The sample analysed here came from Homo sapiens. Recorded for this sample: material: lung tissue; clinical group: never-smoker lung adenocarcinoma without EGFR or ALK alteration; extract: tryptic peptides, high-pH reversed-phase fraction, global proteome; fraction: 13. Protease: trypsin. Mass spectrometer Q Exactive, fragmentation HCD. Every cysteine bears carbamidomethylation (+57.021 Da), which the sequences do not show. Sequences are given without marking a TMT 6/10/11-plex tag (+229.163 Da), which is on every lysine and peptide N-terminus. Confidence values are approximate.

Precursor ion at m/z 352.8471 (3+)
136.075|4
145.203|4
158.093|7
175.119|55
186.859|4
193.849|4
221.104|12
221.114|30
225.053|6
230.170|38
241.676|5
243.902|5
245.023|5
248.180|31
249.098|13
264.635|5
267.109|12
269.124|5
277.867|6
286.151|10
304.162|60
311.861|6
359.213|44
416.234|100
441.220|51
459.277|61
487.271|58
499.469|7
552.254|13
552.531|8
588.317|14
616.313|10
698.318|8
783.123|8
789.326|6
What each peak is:
y1	175.119
y2	304.162
y3	441.220
y3++	221.114
y6	698.318
b1	359.213
b2	416.234
b3	487.271
b4	616.313
y1-NH3	158.093
y2-H2O	286.151
y4-H2O	552.254
a3	459.277
a4	588.317
internal EH-H2O	249.098
internal EH	267.109
tag ion	230.170
Suggested sequence: EGAEHER (high)
Modified residues: only the fixed ones
Precursor error: -0.4 ppm
Matched intensity: 82%
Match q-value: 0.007
Protein: Peptidyl-glycine alpha-amidating monooxygenase (PAM, P19021)